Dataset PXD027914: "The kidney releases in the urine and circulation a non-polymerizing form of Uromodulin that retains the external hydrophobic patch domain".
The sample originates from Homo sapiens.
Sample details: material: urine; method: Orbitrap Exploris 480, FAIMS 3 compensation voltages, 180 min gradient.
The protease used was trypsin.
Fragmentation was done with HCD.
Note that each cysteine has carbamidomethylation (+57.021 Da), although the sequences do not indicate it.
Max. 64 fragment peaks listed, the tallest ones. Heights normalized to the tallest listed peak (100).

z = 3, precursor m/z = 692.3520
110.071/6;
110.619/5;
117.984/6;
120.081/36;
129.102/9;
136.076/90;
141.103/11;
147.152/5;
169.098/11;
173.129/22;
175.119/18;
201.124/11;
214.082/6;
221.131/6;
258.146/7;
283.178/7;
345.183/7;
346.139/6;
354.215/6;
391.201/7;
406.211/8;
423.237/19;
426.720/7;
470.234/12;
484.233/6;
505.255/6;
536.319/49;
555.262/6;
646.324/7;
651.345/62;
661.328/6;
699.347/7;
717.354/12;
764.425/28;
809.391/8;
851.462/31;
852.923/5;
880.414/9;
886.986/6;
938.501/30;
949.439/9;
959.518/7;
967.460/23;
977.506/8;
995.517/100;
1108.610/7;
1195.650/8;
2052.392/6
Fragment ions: 175.12 (y1), 423.24 (y3), 536.32 (y4), 651.35 (y5), 764.43 (y6), 851.46 (y7), 938.50 (y8), 995.52 (y9), 1108.61 (y10), 1195.65 (y11), 169.10 (b2), 354.22 (b4), 717.35 (b7), 880.41 (b8), 967.46 (b9), 484.23 (b9(2+)), 406.21 (y3-NH3), 977.51 (y9-H2O), 852.92 (y15-NH3(2+)), 699.35 (b7-H2O), 949.44 (b9-H2O), 141.10 (a2), 173.13 (int SL-CO), 201.12 (int SL), 258.15 (int SLG), 283.18 (int PGK), 646.32 (int PGKDTF), 120.08 (immonium F), 136.08 (immonium Y)
Call: APGKDTFYSLGSSLDITFR, almost certain, 99%
Modified residues: none
Molecular formula: C94H143N23O30
Monoisotopic mass: 2074.0371 Da
Precursor mass error: -1.4 ppm
Share of listed intensity explained: 84%
Bonds covered: 13 of 18
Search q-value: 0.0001
Protein match: Mannan-binding lectin serine protease 2 (MASP2, O00187)
Residues: 100-118
Organism: Homo sapiens